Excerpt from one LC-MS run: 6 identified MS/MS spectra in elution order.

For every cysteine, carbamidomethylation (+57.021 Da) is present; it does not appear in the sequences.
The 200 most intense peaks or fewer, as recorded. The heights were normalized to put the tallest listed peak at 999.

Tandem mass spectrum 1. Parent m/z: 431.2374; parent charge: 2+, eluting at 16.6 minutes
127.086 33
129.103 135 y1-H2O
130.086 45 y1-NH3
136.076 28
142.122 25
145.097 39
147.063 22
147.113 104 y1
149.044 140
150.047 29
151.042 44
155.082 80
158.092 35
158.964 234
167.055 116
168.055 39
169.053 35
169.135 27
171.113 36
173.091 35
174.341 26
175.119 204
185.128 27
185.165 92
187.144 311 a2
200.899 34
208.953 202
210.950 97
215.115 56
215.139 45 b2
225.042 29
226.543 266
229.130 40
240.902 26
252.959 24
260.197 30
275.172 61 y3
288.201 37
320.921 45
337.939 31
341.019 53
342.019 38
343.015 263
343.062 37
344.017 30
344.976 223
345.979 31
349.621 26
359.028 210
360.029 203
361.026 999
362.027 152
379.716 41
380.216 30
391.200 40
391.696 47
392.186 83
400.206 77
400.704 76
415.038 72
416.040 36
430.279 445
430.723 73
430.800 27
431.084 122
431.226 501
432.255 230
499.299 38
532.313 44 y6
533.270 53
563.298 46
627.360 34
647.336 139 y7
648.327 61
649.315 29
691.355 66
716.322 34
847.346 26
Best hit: TIDSVAGAK
P(correct): 90%
Molecular formula: C36H64N10O14; Share of listed intensity explained: 11%; Bond coverage: 4 of 8

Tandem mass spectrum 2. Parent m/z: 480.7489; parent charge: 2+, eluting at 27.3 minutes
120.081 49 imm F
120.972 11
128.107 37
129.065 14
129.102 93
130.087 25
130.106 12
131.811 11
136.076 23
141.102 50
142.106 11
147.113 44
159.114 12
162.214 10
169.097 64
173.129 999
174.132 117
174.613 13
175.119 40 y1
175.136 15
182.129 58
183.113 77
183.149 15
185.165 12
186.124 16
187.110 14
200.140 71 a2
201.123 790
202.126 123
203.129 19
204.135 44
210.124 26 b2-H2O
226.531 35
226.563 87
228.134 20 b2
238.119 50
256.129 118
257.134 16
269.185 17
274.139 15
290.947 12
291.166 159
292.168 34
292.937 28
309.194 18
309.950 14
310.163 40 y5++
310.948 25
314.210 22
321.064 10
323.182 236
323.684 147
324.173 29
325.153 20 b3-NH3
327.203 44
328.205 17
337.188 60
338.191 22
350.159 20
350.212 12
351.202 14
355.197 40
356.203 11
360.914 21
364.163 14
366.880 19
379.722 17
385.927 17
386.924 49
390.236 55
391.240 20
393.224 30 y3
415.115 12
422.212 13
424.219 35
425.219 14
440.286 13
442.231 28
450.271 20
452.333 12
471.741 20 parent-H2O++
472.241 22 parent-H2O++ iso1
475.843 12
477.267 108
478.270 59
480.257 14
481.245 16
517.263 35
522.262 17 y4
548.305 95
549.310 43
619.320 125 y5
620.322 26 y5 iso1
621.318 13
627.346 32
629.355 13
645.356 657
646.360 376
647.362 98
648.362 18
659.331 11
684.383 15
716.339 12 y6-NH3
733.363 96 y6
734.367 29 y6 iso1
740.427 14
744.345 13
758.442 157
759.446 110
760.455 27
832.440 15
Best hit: QVNPEAFR
P(correct): 90%
Molecular formula: C42H65N13O13; Share of listed intensity explained: 9%; Bond coverage: 5 of 7
Likely co-fragmented peptide: TVIPASVSGK, 2+, precursor 479.78. Ions: y1 147.113, b2 201.123, y2 204.135, y3 291.166, y4 390.236, y5 477.267, y6 548.305, y7 645.356, y8 758.442

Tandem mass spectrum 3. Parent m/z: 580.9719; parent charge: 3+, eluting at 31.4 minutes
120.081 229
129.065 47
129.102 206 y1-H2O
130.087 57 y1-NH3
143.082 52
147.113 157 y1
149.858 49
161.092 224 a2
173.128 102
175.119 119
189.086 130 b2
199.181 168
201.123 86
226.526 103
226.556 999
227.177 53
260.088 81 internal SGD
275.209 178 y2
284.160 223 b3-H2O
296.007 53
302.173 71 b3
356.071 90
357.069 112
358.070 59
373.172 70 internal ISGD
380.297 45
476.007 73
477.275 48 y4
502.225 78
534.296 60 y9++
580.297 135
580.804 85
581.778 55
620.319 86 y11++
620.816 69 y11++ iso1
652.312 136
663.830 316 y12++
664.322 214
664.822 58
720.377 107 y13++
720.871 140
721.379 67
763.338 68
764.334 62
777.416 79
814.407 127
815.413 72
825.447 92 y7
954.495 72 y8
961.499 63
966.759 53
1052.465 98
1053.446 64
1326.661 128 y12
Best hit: TSLISGDLEGKYSDKK
P(correct): 99%
Molecular formula: C75H125N19O28; Share of listed intensity explained: 37%; Bond coverage: 10 of 15

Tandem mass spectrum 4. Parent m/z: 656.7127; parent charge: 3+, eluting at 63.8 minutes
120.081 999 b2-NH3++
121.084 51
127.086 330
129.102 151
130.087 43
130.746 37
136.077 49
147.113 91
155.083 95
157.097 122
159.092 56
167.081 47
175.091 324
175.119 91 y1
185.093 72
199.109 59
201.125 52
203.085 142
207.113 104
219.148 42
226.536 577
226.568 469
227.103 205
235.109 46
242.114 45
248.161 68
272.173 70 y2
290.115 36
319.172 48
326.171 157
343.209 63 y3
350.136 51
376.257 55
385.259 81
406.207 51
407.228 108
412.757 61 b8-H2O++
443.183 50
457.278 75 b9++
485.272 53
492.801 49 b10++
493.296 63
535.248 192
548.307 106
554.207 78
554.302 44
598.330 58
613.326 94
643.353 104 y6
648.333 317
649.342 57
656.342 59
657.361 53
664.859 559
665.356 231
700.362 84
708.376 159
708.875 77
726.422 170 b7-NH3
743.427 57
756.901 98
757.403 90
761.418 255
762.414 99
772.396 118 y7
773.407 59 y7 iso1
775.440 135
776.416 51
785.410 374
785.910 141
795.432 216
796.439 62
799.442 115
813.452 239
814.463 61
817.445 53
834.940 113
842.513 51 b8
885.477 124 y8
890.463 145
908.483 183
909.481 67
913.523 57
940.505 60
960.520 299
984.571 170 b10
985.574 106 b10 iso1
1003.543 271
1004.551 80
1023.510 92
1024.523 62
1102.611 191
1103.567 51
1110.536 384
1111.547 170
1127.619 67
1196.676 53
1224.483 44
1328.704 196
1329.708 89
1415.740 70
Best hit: RVVITSSVAAVLETQAAPR
P(correct): 99%
Molecular formula: C85H150N26O27; Share of listed intensity explained: 17%; Bond coverage: 9 of 18

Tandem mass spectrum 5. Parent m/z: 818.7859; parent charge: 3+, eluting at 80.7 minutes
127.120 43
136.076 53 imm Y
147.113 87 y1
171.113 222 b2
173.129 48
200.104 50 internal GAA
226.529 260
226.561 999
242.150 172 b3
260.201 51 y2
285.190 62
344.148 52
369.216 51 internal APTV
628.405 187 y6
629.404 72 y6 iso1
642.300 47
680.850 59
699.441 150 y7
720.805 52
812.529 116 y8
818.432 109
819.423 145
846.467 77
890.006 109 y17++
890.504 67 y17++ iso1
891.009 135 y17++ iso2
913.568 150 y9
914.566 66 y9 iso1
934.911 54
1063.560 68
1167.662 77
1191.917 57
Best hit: LGAAYSIPHGITSCLTLAPTVALK
P(correct): 90%
Molecular formula: C111H184N28O32S; Share of listed intensity explained: 44%; Bond coverage: 9 of 23

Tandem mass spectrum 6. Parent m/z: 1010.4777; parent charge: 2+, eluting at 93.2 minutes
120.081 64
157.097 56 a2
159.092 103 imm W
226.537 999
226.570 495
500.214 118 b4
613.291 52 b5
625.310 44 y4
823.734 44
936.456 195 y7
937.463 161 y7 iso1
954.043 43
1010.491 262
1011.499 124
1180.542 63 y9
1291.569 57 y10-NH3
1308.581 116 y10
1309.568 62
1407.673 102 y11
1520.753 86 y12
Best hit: SPWELVQEDPVDTYWR
P(correct): 90%
Molecular formula: C93H130N22O29; Share of listed intensity explained: 36%; Bond coverage: 6 of 15

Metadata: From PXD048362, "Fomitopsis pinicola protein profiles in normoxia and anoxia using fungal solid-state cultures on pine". The sample was sourced from Fomitopsis pinicola. The digest was prepared with trypsin. Tandem mass spectra were obtained on Orbitrap Exploris 480.